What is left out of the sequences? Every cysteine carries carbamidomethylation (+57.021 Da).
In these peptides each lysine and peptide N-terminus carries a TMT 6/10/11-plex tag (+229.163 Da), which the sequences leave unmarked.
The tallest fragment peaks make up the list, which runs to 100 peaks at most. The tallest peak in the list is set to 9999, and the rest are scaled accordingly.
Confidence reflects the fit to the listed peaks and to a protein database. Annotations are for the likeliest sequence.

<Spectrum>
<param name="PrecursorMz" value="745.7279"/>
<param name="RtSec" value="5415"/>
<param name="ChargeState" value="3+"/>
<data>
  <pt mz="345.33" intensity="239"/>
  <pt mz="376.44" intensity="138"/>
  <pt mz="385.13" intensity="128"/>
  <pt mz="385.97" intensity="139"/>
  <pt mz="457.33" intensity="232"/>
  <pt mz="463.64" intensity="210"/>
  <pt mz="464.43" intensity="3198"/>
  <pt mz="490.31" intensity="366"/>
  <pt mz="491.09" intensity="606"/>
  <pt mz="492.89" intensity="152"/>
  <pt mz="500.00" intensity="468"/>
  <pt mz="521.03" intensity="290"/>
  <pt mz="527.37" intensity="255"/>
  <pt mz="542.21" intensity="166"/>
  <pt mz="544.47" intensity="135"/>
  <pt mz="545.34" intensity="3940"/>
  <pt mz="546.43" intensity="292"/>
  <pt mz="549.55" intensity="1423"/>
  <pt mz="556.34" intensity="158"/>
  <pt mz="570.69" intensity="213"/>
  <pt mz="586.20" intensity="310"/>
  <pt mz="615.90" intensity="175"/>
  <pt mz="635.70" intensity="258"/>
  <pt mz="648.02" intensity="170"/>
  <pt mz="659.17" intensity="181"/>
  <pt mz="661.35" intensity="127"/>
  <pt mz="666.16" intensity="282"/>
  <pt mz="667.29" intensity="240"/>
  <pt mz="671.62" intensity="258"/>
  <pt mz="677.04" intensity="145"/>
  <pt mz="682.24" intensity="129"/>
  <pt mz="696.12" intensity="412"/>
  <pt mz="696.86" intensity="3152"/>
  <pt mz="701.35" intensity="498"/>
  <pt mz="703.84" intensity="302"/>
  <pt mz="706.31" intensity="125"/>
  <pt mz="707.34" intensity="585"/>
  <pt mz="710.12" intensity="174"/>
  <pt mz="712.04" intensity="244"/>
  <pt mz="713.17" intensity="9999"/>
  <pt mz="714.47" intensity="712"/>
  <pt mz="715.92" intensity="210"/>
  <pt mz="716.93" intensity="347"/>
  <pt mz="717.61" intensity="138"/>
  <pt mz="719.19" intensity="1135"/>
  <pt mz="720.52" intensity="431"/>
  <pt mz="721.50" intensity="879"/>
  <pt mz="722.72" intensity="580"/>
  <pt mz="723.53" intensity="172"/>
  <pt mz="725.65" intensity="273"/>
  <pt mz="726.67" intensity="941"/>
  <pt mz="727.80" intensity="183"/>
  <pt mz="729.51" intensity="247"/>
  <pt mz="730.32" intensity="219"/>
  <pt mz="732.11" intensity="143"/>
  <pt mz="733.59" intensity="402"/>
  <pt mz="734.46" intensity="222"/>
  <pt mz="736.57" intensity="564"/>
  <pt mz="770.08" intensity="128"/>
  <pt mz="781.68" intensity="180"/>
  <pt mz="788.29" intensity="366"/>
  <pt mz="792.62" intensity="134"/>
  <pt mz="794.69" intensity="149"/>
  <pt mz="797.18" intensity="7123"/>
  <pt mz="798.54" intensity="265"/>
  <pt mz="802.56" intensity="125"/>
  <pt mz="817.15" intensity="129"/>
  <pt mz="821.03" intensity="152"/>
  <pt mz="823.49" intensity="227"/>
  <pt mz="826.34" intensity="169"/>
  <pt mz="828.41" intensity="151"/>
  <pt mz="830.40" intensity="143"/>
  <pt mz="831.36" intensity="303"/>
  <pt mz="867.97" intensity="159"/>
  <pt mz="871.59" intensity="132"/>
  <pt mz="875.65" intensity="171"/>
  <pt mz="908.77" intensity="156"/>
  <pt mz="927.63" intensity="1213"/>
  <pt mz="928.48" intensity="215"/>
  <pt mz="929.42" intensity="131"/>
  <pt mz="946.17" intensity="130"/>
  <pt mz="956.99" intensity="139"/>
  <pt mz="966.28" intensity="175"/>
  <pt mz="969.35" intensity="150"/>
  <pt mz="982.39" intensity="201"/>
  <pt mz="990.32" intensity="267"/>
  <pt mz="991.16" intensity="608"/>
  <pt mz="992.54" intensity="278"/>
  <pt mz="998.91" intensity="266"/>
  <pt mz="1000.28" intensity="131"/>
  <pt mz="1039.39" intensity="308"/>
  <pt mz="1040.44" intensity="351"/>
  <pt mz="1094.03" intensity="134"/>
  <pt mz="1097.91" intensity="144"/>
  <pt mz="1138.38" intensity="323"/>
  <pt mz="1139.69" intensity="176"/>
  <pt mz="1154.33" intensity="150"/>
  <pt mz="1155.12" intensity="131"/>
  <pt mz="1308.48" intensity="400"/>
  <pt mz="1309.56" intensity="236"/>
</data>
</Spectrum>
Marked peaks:
- 733.59: y(2) +KK
- 927.63: y(4) +PP
- 464.43: y(4)(2+)
- 549.55: y(6)(2+) +VA
- 797.18: y(11)(2+)
- 345.33: b(1) +D
- 1138.38: b(8)
- 1308.48: b(10) +VA
- 545.34: b(3)-H3PO4
- 1040.44: b(8)-H3PO4
- 713.17: precursor-H3PO4(3+)
- 546.43: b(3)-H3PO4 isotope
- 734.46: y(2) isotope
- 928.48: y(4) isotope
- 1309.56: b(10) isotope
Peptide: DMS(ph)PPEGDVAPPKK (99%)
Modifications: phosphorylation on S3
Calculated mass: 2234.1627 Da
Mass error: -0.4 ppm
Intensity explained: 54%
Bonds covered: 5 of 13
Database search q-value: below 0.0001
Measured neutral mass: 2234.162 Da
Order not shown by the fragments: M2-S3, P4-D8, V9-A10

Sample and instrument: The sample was prepared from Mus musculus. Conditions of this sample: material: striatum; treatment: L-DOPA; extract: phosphopeptide enrichment (Fe-NTA). Proteins were cut into peptides with trypsin. The instrument was Orbitrap Fusion, and the fragmentation method was CID. Fragment m/z values are accurate only to about 0.5.